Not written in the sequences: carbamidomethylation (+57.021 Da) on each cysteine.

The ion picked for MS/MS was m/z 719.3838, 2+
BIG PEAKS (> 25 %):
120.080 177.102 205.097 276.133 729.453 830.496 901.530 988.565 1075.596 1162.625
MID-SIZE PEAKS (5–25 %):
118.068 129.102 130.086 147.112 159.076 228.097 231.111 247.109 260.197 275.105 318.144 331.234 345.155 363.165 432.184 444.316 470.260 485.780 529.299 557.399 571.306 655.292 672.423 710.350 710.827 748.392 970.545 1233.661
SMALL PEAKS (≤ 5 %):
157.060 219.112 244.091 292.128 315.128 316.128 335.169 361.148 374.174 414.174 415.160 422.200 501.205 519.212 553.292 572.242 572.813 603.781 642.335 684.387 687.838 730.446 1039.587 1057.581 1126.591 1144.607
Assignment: GFASSSATGDILAIK - very high, 99%
Precursor mass error: +1.3 ppm
Share of listed intensity explained: 80%
Bond coverage: 13 of 14
Species: Marchantia polymorpha
Neutral mass: 1436.753 Da
Termini: one end was not made by the enzyme
Order not fixed by the main ion series: G1-F2
Explained peaks:
mz,ion
147.112,y1
260.197,y2
331.234,y3
444.316,y4
557.399,y5
672.423,y6
729.453,y7
830.496,y8
901.530,y9
988.565,y10
1075.596,y11
1162.625,y12
1233.661,y13
205.097,b2
276.133,b3
363.165,b4
129.102,y1-H2O
130.086,y1-NH3
970.545,y10-H2O
485.780,y10-H2O^2+
1057.581,y11-H2O
529.299,y11-H2O^2+
1144.607,y12-H2O
572.813,y12-H2O^2+
345.155,b4-H2O
432.184,b5-H2O
519.212,b6-H2O
177.102,a2
335.169,a4
159.076,int AS
219.112,int FA
120.080,F immonium

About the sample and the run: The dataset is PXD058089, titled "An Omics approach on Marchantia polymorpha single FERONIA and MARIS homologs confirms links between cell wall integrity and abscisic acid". Material from Marchantia polymorpha was analysed. Conditions of this sample: run type: fraction series; material: thallus with rhizoids; pooled conditions: Tak-1, Tak-2, Mpfer-1, Mpmri-1; extract: strong cation exchange fractionation; fraction: SCX fraction 7. The digesting enzyme was trypsin. Acquisition: HCD on Q Exactive Plus.